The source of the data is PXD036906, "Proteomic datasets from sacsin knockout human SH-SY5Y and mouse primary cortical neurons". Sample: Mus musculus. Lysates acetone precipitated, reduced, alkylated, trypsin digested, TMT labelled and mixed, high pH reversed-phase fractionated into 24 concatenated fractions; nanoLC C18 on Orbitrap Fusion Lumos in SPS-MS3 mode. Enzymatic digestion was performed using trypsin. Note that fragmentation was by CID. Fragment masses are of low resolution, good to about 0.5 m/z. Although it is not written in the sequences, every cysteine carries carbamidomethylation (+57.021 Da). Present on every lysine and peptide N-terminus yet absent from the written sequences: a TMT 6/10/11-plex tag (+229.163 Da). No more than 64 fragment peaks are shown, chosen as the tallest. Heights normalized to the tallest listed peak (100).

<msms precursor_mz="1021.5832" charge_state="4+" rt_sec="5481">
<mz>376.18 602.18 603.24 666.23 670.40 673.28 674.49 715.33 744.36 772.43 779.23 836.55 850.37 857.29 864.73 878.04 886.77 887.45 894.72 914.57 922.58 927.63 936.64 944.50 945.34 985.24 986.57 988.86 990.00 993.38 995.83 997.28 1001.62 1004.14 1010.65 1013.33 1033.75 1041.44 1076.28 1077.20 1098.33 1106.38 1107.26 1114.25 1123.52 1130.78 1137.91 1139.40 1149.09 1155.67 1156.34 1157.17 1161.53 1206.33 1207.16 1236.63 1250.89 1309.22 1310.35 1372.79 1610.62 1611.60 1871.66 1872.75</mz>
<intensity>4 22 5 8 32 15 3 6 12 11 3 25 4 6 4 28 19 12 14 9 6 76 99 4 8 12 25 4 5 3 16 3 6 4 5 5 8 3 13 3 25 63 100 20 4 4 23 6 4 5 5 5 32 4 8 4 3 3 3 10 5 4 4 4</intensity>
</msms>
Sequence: GAKPPSVEDGFQTVPLITPLEVNHLQLAAPEK [99%]
Molecular formula: C178[13C]12H307N42[15N]3O53
Theoretical neutral mass: 4082.3025 Da
From protein: Neuronal vesicle trafficking-associated protein 2 (Nsg2, P47759)
Protein's organism: Mus musculus
Measured neutral mass: 4082.304 Da
Residues whose order the peaks leave open: G1-K3, P4-D9, G10-F11, P15-L16, P19-H24, L25-Q26, P30-E31
Fragment annotation:
376.18	y(1)
602.18	y(3)
603.24	y(3) 13C
670.40	b(9)(2+)
673.28	y(4)
715.33	b(3)
744.36	y(5)
772.43	b(11)(2+)
836.55	b(12)(2+)
857.29	y(6)
878.04	b(13)-18(2+)
886.77	b(13)(2+)
894.72	y(14)(2+)
927.63	b(14)-18(2+)
936.64	b(14)(2+)
945.34	y(15)(2+)
985.24	y(7) or b(15)(2+)
995.83	b(24)(3+)
1001.62	y(16)(2+)
1041.44	b(16)(2+)
1076.28	b(26)(3+)
1098.33	y(8) or b(17)(2+)
1106.38	y(18)(2+)
1114.25	b(27)(3+)
1123.52	y(29)(3+)
1137.91	b(28)(3+)
1156.34	y(19)(2+)
1161.53	b(29)(3+)
1207.16	y(20)(2+)
1309.22	b(21)-18(2+)
1372.79	y(23)(2+)